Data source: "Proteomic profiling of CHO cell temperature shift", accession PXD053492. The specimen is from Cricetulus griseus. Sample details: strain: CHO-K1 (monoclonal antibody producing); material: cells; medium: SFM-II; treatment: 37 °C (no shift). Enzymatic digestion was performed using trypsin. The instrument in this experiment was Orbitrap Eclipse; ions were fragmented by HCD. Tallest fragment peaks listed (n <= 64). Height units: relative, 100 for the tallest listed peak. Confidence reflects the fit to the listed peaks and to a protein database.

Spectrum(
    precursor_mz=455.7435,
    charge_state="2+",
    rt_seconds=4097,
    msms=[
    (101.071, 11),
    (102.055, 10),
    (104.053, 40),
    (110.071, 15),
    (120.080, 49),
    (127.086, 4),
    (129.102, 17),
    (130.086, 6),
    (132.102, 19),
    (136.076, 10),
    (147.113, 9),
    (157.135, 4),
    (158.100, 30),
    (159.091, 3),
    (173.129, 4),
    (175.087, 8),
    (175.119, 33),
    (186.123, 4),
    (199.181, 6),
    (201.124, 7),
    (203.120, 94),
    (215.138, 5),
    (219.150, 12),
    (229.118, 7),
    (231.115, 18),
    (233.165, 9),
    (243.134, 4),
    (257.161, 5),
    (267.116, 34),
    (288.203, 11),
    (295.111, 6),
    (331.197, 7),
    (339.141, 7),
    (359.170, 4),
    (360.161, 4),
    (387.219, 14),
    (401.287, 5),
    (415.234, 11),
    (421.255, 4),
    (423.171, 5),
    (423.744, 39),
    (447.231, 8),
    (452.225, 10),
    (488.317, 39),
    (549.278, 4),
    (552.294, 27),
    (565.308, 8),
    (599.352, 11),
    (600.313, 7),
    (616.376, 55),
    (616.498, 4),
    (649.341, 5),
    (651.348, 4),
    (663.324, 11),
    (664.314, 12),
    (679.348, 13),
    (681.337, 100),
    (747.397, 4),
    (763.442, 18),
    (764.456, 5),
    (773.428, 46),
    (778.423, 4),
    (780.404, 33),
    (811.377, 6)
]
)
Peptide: M[Oxidation]FQSLIR
Reliability: 99%
Alternative assignments: none in contention
PTMs: oxidation on M1
Error: -1.9 ppm
Share of listed intensity explained: 36%
Identified fragments:
101.071: imm Q
104.053: imm M
120.080: imm F
175.119: y(1)+
267.116: a(2)+
288.203: y(2)+
295.111: b(2)+
359.170: b(3)-CH4SO+
401.287: y(3)+
423.171: b(3)+
423.744: precursor-CH4SO++
447.231: precursor-NH3++
488.317: y(4)+
599.352: y(5)-NH3+
616.376: y(5)+
763.442: y(6)+
Likely interfering peptide: MVEMFVR/2 at m/z 456.23, with b(2)+ 231.115, y(3)+ 421.255, y(4)+ 552.294, y(5)+ 681.337, y(6)+ 780.404